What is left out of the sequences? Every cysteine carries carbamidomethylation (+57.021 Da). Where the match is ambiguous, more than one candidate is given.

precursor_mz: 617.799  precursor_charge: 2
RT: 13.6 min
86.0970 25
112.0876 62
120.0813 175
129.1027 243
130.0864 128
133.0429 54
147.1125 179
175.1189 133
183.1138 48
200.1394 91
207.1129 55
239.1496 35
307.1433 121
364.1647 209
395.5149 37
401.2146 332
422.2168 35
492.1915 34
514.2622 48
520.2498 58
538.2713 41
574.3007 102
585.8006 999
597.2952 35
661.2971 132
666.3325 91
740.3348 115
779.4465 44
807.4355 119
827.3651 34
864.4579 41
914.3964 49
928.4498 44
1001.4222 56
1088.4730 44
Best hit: VREEM(ox)PLGCK - 99%
Calculated monoisotopic mass: 1233.5846 Da
Explained intensity: 67%
Bonds covered: 5 of 9
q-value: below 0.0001
Source protein: Large ribosomal subunit protein uL5 (rplE, A1B039)
Organism: Paracoccus denitrificans
Residues the ladder does not order: V1-E4, P6-L7
Annotated peaks: 86.0970 is imm. L/I | 112.0876 is imm. R-NH3 | 129.1027 is y(1)-H2O | 130.0864 is y(1)-NH3 | 133.0429 is imm. C(cam) | 147.1125 is y(1) | 239.1496 is b(2)-NH3 | 307.1433 is y(2) | 364.1647 is y(3) | 514.2622 is b(4) | 574.3007 is y(5) | 585.8006 is p-CH4SO²⁺ | 597.2952 is b(5)-CH4SO | 661.2971 is b(5) | 740.3348 is b(6)-H2O | 807.4355 is b(7)-CH4SO | 864.4579 is b(8)-CH4SO | 928.4498 is b(8)
Further peaks fit a co-eluting peptide: FSSSSGYGGGSSR (2+, m/z 618.27): 175.1189 is y(1) | 520.2498 is y(6) | 827.3651 is y(9) | 914.3964 is y(10) | 1001.4222 is y(11)

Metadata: Sample species: Paracoccus denitrificans PD1222. Sample conditions: strain: PD1222; material: cells; time: mid-exponential phase; extract: SDS lysate, tryptic peptides (SP3). The protein sample was treated with trypsin for digestion. Data were collected on Q Exactive.